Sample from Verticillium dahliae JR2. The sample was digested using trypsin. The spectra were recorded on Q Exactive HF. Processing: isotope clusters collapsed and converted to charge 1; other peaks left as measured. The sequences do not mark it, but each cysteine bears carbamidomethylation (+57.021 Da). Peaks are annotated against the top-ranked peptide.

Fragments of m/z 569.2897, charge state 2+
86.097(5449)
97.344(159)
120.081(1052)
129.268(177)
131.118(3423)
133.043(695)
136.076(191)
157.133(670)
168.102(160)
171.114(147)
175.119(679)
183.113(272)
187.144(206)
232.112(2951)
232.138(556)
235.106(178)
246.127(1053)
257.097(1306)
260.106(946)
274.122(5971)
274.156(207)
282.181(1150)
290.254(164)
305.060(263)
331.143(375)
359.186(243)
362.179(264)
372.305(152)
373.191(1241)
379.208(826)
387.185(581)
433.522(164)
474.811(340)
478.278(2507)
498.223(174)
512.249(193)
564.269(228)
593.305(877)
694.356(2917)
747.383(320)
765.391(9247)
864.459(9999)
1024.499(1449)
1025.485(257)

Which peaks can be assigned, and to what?
175.119 is y1 +R, 232.138 is y2 +G, 379.208 is y3 +F, 478.278 is y4 +V, 593.305 is y5 +D, 694.356 is y6 +T, 765.391 is y7 +A, 864.459 is y8 +V, 1024.499 is y9 +C, 274.122 is b2 +IC, 373.191 is b3 +V, 362.179 is y3-17, 747.383 is y7-18, 246.127 is a2, 171.114 is int. VA, 232.112 is int. CV-28, 260.106 is int. CV, 331.143 is int. CVA, 387.185 is int. VATD, 86.097 is imm L/I, 120.081 is imm F, 133.043 is imm C(cam)

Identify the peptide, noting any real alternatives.
ICVATDVFGR [very strong]

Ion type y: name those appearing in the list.
y1, y2, y3, y4, y5, y6, y7, y8 and y9.